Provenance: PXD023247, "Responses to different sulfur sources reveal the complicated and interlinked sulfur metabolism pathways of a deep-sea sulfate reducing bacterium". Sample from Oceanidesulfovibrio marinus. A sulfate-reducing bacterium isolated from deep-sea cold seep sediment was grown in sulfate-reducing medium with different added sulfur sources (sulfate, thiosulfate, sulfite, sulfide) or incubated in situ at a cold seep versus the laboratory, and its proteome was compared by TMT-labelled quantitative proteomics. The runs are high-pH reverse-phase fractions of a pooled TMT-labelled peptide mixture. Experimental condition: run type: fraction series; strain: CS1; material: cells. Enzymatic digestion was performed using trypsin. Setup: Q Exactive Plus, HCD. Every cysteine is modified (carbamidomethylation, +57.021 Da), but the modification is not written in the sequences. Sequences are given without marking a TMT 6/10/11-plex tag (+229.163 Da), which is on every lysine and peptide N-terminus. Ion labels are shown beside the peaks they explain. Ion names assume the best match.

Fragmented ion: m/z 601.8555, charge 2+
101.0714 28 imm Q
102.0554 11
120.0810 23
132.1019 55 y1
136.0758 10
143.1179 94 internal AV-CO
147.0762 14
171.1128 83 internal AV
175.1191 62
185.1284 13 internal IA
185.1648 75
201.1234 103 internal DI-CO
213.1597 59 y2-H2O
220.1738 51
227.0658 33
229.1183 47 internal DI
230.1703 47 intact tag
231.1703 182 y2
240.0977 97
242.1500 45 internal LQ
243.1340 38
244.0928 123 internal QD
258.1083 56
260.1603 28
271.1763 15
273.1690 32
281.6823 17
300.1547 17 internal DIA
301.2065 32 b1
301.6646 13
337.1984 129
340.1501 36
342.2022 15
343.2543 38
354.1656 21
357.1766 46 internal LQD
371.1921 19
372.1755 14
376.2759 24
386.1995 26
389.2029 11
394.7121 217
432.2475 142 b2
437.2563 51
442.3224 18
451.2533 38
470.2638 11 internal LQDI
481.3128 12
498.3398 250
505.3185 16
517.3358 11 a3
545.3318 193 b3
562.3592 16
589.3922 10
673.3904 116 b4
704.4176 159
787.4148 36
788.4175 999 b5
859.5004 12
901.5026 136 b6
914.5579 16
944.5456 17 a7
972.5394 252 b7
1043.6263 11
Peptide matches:
- AMLQDIAVL (99%)
PTMs: only the fixed ones
Molecular formula: C51[13C]4H96N11[15N]O15S
Precursor mass error: +1.8 ppm
Intensity explained: 62%
Bonds covered: 8 of 8
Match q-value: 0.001
Protein's organism: Oceanidesulfovibrio marinus
Measured neutral mass: 1201.696 Da
Termini: one end was not made by the enzyme
Residues whose order the peaks leave open: none